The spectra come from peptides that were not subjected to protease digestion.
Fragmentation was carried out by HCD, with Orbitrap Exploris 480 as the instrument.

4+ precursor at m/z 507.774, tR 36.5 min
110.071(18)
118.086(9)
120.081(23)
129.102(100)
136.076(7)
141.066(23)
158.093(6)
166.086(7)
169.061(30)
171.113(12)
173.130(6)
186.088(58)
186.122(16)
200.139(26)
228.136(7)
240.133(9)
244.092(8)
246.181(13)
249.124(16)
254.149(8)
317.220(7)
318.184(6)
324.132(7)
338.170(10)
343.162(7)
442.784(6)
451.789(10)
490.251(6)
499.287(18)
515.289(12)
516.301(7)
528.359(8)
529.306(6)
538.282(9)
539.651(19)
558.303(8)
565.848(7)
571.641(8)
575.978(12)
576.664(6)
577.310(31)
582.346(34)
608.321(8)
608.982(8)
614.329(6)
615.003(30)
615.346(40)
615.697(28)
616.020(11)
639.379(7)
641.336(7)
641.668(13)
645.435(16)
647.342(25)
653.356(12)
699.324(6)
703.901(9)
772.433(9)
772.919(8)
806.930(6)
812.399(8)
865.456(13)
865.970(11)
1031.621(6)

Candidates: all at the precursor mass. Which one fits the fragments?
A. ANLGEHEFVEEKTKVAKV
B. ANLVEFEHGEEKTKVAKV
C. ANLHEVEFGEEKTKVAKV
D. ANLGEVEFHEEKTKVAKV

The answer is A.

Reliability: secure
Fragment annotation: y1+ = 118.086, y2+ = 246.181, y3+ = 317.220, y6+ = 645.435, y8++ = 451.789, y9+ = 1031.621, y10++ = 565.848, y11++ = 639.379, y12++ = 703.901, y13++ = 772.433, y13+++ = 515.289, y14+++ = 558.303, y15++ = 865.456, y15+++ = 577.310, y16+++ = 615.003, b2+ = 186.088, y8-H2O++ = 442.784, b2-NH3+ = 169.061, a2+ = 158.093, internal GEH = 324.132, immonium H = 110.071, immonium F = 120.081